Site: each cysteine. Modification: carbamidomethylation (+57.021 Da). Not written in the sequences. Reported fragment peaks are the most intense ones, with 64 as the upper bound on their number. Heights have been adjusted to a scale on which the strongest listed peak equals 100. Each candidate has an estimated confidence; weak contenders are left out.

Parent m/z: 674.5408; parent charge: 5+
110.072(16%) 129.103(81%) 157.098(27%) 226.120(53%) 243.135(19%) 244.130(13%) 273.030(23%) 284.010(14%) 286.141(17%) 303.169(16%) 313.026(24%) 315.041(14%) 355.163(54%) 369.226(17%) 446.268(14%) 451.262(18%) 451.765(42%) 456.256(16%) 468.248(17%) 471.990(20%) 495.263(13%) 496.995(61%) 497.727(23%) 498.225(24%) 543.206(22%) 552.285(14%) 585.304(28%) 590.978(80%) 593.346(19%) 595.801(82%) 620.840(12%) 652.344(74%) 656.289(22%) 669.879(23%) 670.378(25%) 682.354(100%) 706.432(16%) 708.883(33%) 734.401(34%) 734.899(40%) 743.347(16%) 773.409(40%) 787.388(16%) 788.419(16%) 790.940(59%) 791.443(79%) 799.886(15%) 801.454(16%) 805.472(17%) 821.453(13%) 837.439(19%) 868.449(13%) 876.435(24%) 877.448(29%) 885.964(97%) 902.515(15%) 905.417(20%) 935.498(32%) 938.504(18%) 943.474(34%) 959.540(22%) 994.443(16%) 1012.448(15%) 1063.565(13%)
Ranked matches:
1. GVSALEKEEPDSENIPQELLSNLGHPESPPR [99%]
PTMs: none; Elemental formula: C144H230N40O53; Share of listed intensity explained: 55%; Organism: Homo sapiens
Annotated peaks:
  369.226 y3 +PPR
  456.256 y4 +S
  585.304 y5 +E
  682.354 y6 +P
  876.435 y8 +GH
  495.263 y9^2 +L
  552.285 y10^2 +N
  595.801 y11^2 +S
  652.344 y12^2 +L
  708.883 y13^2 +L
  773.409 y14^2 +E
  837.439 y15^2 +Q
  885.964 y16^2 +P
  590.978 y16^3
  157.098 b2 +GV
  244.130 b3 +S
  943.474 b9
  743.347 b14^2
  799.886 b15^2 +I
  877.448 y16-NH3^2
  226.120 b3-H2O
  129.103 a2
  243.135 int(LE)
  355.163 int(PQE)
  468.248 int(IPQE)
  543.206 int(PDSEN)
  656.289 int(PDSENI)
  110.072 imm. H

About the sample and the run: The origin of the sample is Homo sapiens. Fragment ions were generated by HCD.